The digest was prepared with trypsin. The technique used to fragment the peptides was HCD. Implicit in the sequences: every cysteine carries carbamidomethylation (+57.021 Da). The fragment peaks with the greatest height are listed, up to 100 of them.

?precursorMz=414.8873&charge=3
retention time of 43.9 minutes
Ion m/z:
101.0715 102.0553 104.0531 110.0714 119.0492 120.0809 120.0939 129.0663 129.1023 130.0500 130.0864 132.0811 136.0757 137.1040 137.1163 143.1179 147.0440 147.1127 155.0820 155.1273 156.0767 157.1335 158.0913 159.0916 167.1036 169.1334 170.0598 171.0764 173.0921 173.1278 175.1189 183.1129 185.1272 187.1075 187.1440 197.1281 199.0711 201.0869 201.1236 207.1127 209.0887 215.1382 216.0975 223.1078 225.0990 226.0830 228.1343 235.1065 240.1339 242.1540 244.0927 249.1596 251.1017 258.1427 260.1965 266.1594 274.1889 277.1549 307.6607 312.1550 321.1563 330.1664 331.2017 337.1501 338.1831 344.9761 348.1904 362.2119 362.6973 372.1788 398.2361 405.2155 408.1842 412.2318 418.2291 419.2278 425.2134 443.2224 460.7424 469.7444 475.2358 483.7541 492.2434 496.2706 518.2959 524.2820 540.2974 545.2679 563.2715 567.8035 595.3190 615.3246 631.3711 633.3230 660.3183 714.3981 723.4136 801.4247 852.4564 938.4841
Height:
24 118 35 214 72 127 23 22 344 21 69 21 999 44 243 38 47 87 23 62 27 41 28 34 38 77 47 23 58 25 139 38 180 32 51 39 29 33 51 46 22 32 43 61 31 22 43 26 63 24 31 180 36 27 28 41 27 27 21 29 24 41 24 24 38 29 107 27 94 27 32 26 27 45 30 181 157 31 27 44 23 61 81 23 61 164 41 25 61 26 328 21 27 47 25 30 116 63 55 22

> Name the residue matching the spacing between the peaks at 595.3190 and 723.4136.
The spacing comes out at 128.0946. That corresponds to lysine (K), residue mass 128.0950.

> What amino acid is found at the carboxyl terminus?
Residue: arginine (R).

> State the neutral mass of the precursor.
1241.640 Da, calculated as (m/z − 1.00728) × 3.

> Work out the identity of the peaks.
y1 +R: 175.12
y2 +Y: 338.18
y3 +S: 425.21
y4 +V: 524.28
y5 +A: 595.32
y6 +K: 723.41
y6++: 362.21
y7 +E: 852.46
y8++ +N: 483.75
y9++ +L: 540.30
b2 +YL: 277.15
y1-NH3: 158.09
y2-NH3: 321.16
y3-NH3: 408.18
y8-NH3++: 475.24
a2: 249.16
AVS-H2O internal: 240.13
AVS internal: 258.14
NEKA internal: 443.22
imm. E: 102.06
imm. Y: 136.08

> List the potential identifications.
1) YLNEKAVSYR	confident

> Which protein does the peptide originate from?
Phosphatidylinositol-binding clathrin assembly protein (PICALM, Q13492), residues 130 to 139.